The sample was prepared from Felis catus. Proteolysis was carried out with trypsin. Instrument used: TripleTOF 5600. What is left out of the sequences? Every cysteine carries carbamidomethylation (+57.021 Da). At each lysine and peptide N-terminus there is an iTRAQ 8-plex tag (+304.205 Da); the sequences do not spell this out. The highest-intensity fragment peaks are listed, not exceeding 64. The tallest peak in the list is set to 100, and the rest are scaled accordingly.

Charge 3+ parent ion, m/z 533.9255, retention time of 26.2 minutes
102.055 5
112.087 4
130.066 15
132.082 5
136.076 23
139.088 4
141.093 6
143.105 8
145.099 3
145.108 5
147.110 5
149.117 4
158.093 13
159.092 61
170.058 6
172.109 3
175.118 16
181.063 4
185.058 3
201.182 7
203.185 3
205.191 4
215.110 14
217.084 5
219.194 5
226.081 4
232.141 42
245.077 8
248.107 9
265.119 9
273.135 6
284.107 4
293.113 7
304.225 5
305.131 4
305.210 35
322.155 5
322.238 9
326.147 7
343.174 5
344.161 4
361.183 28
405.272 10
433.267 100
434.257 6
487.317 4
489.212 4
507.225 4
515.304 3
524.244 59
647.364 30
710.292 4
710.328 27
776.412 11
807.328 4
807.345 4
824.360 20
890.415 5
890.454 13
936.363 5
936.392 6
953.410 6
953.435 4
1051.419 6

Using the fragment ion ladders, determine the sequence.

Neutral precursor mass: 1598.755 Da, from m/z 533.9255 at charge 3+.

Start at 19.018 (water plus a proton) and follow the y series from the C-terminus:
y1 175.118: +156.100 = R
y2 232.141: +57.023 = G
y3 361.183: +129.042 = E
y4 524.244: +163.061 = Y
y5 710.328: +186.084 = W
y6 824.360: +114.032 = N
y7 953.410: +129.050 = E
End of the y ladder to MH+: 646.35 = a stretch that the mass alone does not identify

b ladder as read from the N-terminus, with a proton (1.007) as the base:
b1 433.267: +432.260 = Q with the terminal +304.21
b3 647.364: +214.097 = a gap that may be D + V (this step gives no order)
b4 776.412: +129.048 = E
b5 890.454: +114.042 = N

Putting the steps together: Q{214.097}ENWYEGR. This is not a full sequence.

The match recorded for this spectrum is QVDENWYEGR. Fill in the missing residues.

Gap 214.097 -> VD (214.095)
The peptide's calculated mass is 1598.763 Da.

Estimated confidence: very high, 99%
Fragment annotation: 175.118: y1 | 232.141: y2 | 361.183: y3 | 524.244: y4 | 710.328: y5 | 824.360: y6 | 953.410: y7 | 433.267: b1 | 647.364: b3 | 776.412: b4 | 890.454: b5 | 158.093: y1-17 | 215.110: y2-17 | 343.174: y3-18 | 344.161: y3-17 | 507.225: y4-17 | 807.345: y6-17 | 936.392: y7-17 | 1051.419: y8-17 | 515.304: b2-17 | 405.272: a1 | 245.077: int DE | 265.119: int YE-28 | 293.113: int YE | 102.055: imm. E | 112.087: imm. R-17 | 136.076: imm. Y | 159.092: imm. W | 305.210: cleaved tag